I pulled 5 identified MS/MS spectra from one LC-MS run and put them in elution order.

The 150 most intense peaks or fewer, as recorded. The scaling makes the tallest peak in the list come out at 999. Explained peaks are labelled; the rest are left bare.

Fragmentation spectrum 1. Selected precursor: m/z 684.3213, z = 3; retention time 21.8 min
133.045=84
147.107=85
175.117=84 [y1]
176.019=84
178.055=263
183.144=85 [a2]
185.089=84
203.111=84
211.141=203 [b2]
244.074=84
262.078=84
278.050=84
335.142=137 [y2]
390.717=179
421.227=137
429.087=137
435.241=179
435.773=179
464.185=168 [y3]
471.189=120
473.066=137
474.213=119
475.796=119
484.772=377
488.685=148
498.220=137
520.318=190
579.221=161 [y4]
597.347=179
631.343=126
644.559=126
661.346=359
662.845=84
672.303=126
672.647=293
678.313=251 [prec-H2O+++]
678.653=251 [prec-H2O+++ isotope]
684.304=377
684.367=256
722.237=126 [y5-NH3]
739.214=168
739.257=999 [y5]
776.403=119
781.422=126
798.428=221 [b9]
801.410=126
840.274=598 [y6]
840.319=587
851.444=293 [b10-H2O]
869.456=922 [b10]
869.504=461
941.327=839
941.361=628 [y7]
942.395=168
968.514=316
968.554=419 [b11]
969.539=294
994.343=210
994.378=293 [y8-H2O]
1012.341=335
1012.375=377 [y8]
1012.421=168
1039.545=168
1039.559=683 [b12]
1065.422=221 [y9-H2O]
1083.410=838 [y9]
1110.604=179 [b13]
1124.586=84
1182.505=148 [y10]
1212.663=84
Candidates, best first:
- LPIGGTGTTAVAATTC(+57.02)DEC(+57.02)R (0.99)
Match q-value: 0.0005

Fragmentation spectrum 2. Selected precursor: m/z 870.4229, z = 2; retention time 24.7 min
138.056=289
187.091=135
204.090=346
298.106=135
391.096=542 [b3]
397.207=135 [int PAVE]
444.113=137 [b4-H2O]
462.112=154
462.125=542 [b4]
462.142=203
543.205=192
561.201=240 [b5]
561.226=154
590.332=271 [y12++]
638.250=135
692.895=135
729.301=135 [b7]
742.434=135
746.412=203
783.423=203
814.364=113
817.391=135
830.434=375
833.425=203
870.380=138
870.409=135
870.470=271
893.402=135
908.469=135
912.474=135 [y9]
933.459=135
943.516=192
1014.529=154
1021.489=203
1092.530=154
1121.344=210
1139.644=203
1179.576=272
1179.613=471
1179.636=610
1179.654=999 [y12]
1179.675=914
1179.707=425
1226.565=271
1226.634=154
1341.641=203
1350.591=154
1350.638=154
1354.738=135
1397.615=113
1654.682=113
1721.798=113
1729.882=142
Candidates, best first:
- C(+57.02)DDAVPAVEGIGGQVPR (0.90)
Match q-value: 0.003

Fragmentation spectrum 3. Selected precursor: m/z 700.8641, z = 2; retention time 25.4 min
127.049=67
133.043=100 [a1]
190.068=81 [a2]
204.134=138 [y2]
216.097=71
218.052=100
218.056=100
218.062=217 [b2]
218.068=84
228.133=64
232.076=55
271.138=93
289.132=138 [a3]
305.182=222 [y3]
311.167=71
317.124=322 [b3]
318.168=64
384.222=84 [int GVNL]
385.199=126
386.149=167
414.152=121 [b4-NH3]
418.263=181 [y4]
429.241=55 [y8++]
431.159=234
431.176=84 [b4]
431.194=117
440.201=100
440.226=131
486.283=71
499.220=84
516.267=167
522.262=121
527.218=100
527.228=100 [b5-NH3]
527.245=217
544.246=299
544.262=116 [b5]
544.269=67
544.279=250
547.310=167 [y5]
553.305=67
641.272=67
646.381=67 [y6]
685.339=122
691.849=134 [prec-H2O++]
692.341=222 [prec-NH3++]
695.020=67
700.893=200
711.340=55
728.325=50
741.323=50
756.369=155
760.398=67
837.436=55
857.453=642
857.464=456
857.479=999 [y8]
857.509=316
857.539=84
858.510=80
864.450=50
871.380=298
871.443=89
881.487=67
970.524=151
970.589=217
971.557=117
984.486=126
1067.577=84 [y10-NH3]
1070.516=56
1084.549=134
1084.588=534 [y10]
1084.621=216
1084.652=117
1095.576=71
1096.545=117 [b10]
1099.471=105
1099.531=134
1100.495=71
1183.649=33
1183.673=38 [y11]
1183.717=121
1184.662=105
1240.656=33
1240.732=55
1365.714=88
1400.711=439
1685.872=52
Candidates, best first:
- C(+57.02)GVNLPNVEITGK (0.99)
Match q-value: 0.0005

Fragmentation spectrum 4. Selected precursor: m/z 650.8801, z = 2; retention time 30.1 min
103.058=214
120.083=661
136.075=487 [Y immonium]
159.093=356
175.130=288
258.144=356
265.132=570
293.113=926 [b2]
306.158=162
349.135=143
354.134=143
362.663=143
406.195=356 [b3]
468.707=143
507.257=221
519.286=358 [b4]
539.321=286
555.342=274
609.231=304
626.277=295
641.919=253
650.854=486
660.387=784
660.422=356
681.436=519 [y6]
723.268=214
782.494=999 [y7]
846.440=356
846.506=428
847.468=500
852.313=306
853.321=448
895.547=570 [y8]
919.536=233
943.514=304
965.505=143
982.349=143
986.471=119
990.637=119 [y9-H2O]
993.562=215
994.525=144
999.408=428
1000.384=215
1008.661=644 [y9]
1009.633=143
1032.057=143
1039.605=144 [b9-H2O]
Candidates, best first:
- YEILTPNIIPK (0.90)
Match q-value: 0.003

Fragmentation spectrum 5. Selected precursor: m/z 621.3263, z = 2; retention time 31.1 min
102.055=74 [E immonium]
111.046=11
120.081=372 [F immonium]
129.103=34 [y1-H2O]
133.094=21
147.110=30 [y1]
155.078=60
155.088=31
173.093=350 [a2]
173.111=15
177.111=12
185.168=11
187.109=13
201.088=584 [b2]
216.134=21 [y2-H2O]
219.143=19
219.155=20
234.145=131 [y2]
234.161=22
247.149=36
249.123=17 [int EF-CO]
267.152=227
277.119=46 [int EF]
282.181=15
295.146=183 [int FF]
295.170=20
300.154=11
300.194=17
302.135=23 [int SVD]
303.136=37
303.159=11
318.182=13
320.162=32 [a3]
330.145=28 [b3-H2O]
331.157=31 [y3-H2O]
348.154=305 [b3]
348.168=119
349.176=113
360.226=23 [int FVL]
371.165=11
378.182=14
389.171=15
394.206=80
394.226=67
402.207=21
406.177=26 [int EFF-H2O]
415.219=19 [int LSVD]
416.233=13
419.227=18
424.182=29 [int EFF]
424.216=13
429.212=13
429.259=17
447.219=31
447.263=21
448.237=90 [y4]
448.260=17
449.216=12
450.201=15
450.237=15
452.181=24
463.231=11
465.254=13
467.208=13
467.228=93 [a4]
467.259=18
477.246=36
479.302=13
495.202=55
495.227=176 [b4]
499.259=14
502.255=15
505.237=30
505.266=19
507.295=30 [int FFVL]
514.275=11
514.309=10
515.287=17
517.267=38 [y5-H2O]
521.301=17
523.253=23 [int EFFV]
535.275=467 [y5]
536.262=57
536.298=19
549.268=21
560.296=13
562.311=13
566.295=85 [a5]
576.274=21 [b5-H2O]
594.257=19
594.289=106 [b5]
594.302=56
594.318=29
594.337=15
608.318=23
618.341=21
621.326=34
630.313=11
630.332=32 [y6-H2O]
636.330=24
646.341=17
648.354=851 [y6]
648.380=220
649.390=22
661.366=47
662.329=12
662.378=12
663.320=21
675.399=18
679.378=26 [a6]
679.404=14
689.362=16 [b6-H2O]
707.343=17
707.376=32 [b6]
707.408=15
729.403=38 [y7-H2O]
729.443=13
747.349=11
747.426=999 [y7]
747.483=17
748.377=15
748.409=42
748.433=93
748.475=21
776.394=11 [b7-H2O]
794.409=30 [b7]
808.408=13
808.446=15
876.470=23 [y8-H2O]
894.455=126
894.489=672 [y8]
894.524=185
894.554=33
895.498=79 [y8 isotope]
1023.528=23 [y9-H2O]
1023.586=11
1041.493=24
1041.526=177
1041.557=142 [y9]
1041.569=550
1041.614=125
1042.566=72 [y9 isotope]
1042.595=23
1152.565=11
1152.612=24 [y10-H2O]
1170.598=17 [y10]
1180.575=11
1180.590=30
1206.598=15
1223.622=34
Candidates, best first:
- AEFFVLSVDSK (0.99)
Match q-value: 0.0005

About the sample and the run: The sample derives from Opisthorchis viverrini. Conditions of this sample: material: extracellular vesicles pelleting at 15,000 g (microvesicles); extract: EV cargo (luminal) proteins. The enzyme used for digestion was trypsin. Instrument: TripleTOF 6600.